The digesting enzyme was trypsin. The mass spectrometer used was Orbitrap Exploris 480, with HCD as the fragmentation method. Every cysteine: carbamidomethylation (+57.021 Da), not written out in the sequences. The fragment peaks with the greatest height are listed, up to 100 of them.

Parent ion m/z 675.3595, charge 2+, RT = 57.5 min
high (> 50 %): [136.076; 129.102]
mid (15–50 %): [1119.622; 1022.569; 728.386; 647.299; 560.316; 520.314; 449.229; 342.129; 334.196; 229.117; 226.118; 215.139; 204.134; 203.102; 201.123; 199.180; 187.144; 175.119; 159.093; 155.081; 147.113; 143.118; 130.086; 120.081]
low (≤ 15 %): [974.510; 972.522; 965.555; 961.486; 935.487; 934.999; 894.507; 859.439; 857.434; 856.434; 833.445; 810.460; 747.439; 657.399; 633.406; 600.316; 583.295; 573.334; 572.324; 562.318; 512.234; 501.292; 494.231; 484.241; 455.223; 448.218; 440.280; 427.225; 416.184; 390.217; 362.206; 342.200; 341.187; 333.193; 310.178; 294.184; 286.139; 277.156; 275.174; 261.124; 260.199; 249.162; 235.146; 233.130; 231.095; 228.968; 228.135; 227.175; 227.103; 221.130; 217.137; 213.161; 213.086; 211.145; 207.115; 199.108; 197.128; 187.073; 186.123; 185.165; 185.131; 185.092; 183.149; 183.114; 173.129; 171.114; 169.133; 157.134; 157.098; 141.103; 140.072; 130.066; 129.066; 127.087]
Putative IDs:
#1 TEPGAFNLPLYK (very high)
Modifications: none; Chemical formula: C64H96N14O18; Monoisotopic mass: 1348.7027 Da; Precursor error: +1.3 ppm; Explained intensity: 37%; Bond coverage: 9 of 11; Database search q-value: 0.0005; Observed mass: 1348.704 Da
Interpreted peaks:
120.081	Imm-F
129.102	y_1-H2O
130.086	y_1-NH3
136.076	Imm-Y
147.113	y_1
203.102	a_2
213.086	b_2-H2O
226.118	internal PGA
231.095	b_2
310.178	y_2
520.314	y_4
560.316	y_10++
600.316	internal PGAFNL
633.406	y_5
747.439	y_6
894.507	y_7
965.555	y_8
1022.569	y_9
1119.622	y_10